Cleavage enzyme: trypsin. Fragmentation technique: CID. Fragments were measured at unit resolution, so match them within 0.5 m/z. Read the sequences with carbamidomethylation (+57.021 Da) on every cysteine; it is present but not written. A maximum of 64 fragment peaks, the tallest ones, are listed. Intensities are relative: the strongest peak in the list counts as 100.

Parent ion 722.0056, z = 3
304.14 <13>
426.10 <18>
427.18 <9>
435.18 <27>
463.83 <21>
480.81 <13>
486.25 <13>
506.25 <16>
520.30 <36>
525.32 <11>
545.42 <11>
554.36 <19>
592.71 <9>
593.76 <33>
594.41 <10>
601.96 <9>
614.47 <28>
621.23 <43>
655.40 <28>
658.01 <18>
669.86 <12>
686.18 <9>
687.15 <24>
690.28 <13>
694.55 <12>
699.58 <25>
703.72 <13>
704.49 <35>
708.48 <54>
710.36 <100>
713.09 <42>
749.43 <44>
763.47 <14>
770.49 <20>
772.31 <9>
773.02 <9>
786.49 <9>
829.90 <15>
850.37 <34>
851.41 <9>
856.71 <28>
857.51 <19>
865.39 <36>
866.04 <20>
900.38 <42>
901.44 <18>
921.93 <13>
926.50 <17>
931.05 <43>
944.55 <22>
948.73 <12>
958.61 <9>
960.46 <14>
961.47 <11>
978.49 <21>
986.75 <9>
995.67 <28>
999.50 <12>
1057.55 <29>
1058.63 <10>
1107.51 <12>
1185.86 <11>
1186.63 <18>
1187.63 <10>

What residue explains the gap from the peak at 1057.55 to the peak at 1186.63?
The separation is 129.08, consistent with glutamate (E) at residue mass 129.04.

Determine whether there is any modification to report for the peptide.
Nope.

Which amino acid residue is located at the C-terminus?
Arginine, written R.

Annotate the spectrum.
304.14 = y2 | 435.18 = y3 | 506.25 = y4 | 520.30 = b9-H2O++ | 554.36 = y9++ | 593.76 = b10++ | 621.23 = y5 | 658.01 = b11++ | 708.48 = b12++ | 749.43 = y6 | 763.47 = b13-H2O++ | 772.31 = b13++ | 829.90 = b14++ | 850.37 = y7 | 851.41 = y7 isotope | 865.39 = b15++ | 921.93 = b16-H2O++ | 926.50 = b8-H2O | 931.05 = b16++ | 944.55 = b8 | 960.46 = y8-H2O | 978.49 = y8 | 995.67 = b17++ | 1057.55 = b9 | 1058.63 = b9 isotope | 1107.51 = y9 | 1186.63 = b10 | 1187.63 = b10 isotope

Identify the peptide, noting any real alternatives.
HLVTDQYSLEQTQDAMER, 99%